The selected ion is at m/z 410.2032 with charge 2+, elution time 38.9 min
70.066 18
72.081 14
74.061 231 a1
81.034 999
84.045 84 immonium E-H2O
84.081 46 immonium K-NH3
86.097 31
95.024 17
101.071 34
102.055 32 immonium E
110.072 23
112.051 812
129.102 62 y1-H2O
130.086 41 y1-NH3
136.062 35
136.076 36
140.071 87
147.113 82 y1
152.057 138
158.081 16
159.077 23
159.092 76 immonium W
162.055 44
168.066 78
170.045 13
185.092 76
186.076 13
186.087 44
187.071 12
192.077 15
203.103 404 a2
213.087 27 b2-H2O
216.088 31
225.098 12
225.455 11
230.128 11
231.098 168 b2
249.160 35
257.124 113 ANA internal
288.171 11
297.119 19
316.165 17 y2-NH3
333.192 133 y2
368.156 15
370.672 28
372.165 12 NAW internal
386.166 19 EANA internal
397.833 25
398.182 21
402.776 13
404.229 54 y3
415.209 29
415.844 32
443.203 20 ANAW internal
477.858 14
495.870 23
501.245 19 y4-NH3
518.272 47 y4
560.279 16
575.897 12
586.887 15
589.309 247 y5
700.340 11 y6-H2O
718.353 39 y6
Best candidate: TEANAWK
Estimated confidence: 99%
Modified residues: none
Backbone bonds with an ion: 6 of 6
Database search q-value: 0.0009
From protein: Streptavidin (P22629)
Location: 139-145
Protein's organism: Streptomyces avidinii

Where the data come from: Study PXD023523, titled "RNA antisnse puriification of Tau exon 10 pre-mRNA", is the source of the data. Origin (species): Homo sapiens. Recorded for this sample: strain: SH-SY5Y; material: cells; genotype: stably expressing Tau minigene; treatment: Tau minigene pre-mRNA probe pull-down; extract: RNA antisense purification after UV crosslinking. The digestion used trypsin. Which instrument and fragmentation? Q Exactive HF and HCD.